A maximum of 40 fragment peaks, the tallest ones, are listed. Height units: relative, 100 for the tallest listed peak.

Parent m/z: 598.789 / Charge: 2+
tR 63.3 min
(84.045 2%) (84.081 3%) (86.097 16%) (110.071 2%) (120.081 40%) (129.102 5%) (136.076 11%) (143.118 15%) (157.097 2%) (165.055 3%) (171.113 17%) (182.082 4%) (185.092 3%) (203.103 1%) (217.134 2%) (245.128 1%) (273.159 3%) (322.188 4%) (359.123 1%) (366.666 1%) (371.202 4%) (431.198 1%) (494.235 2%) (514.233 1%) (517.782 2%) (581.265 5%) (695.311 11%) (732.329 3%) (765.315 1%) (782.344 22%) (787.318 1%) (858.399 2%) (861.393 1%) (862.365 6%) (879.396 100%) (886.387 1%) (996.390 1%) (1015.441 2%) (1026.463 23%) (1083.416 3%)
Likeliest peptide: AVFPSNSGDRF, probability 0.99
PTMs: none; Calculated mass: 1195.5622 Da; Intensity explained: 78%; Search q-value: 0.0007; Protein match: Solute carrier family 35 member F5 (SLC35F5, Q8WV83); Protein positions: 286-296; Precursor neutral mass: 1195.563 Da; Order not shown by the fragments: A1-V2, G8-D9, R10-F11
Matched peaks: 322.188 [y2] | 494.235 [y4] | 581.265 [y5] | 695.311 [y6] | 782.344 [y7] | 879.396 [y8] | 1026.463 [y9] | 171.113 [b2] | 765.315 [y7-NH3] | 861.393 [y8-H2O] | 862.365 [y8-NH3] | 431.198 [y8-H2O++] | 143.118 [a2] | 157.097 [internal-PS-CO] | 185.092 [internal-PS] | 217.134 [internal-FP-CO] | 245.128 [internal-FP] | 120.081 [Imm-F]

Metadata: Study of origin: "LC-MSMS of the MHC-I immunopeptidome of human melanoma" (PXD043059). The sample was prepared from Homo sapiens. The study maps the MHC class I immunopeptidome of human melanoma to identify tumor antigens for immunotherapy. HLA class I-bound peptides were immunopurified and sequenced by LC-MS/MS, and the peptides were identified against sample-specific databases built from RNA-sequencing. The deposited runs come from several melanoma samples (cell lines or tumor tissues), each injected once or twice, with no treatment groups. Recorded for this sample: extract: MHC class I immunoprecipitated peptides. The spectra come from peptides that were not subjected to protease digestion. Recorded on orbitrap.